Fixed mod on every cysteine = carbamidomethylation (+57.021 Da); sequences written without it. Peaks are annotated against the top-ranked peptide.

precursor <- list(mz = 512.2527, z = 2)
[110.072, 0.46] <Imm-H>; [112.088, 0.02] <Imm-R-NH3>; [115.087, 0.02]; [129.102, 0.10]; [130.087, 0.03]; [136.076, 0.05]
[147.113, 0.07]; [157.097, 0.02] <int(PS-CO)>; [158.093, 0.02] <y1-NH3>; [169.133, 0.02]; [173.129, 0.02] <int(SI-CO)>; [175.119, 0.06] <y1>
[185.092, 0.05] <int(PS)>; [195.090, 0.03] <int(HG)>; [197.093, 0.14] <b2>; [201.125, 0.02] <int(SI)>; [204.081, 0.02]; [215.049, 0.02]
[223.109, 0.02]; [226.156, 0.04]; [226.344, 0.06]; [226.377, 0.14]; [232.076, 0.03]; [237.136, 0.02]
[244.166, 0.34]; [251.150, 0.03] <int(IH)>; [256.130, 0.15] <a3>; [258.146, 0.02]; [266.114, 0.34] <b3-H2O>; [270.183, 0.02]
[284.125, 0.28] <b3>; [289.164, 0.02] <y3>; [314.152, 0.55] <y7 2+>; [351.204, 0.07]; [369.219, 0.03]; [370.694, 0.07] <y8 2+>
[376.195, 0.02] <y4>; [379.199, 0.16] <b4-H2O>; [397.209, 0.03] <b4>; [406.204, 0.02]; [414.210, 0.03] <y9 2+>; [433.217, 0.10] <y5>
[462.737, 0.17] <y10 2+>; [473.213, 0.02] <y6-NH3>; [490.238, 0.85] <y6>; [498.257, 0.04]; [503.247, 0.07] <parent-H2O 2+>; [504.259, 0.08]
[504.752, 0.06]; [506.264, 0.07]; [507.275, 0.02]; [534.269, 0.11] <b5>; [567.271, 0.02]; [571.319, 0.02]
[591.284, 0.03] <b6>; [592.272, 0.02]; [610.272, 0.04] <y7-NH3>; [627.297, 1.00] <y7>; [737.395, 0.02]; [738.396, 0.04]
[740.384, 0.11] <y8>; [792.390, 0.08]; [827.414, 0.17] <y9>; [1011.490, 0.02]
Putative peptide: [Formyl]-APSIHGGSGGR
Match probability: 0.90
PTMs: formylation on the N-terminus; Calculated mass: 1022.4894 Da; Mass error: +1.5 ppm; Matched intensity: 76%; Bonds covered: 9 of 10; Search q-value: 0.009; Source protein: Keratin, type I cytoskeletal 19 (KRT19, P08727); Location: 33-43; Organism: Homo sapiens; Measured neutral mass: 1022.491 Da; Order not fixed by the main ion series: none

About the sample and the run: The sample originates from Homo sapiens. Sample conditions: strain: MCF7; material: cells; extract: pan-14-3-3 immunoprecipitation. Protein digestion was performed with trypsin. Precursors were fragmented using HCD; instrument: Orbitrap Exploris 480.